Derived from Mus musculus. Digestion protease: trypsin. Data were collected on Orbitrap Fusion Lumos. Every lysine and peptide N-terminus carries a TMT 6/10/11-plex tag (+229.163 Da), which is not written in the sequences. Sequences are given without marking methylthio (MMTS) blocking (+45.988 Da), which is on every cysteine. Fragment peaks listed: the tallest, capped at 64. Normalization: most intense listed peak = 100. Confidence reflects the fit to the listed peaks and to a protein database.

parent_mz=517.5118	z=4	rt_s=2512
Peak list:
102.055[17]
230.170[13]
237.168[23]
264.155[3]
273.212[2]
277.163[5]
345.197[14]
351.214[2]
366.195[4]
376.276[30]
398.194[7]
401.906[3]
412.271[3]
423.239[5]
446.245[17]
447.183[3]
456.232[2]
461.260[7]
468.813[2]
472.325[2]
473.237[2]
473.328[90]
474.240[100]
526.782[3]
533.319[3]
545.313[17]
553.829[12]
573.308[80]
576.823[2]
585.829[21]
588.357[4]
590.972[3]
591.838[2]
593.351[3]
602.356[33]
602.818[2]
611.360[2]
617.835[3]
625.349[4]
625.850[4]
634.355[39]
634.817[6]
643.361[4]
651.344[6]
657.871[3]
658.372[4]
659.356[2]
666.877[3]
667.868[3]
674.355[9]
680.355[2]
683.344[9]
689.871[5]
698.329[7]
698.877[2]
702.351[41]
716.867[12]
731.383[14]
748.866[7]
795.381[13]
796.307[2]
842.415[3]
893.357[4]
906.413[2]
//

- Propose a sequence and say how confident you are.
  DEVEPPRIS[Phospho]M[Oxidation]DPK
Conf.: confident
Runners-up: none

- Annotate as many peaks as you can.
  376.276 -> y1, 473.328 -> y2, 237.168 -> y2++, 588.357 -> y3, 634.817 -> y8++, 683.344 -> y9++, 345.197 -> b1, 474.240 -> b2, 573.308 -> b3, 702.351 -> b4, 526.782 -> b7++, 585.829 -> y8-H3PO4++, 602.818 -> y8-CH4SO++, 634.355 -> y9-H3PO4++, 651.344 -> y9-CH4SO++, 698.877 -> y10-H3PO4++, 456.232 -> b2-H2O, 617.835 -> b9-H3PO4++, 748.866 -> b11-H3PO4++, 446.245 -> a2, 545.313 -> a3, 674.355 -> a4, 351.214 -> internal PPR, 796.307 -> internal PRIS[Phospho]M[Oxidation]D, 102.055 -> immonium E, 230.170 -> tag ion

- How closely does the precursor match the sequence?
  Error in ppm: +1.0 (calculated m/z 517.5113).

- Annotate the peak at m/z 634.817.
  Peak at m/z 634.817, assigned y8++: the last 8 residues (PRISMDPK), charge 2+.

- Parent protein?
  Titin (Ttn, A2ASS6), residues 24325 to 24337.

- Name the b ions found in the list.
  b1, b2, b3, b4 and b7.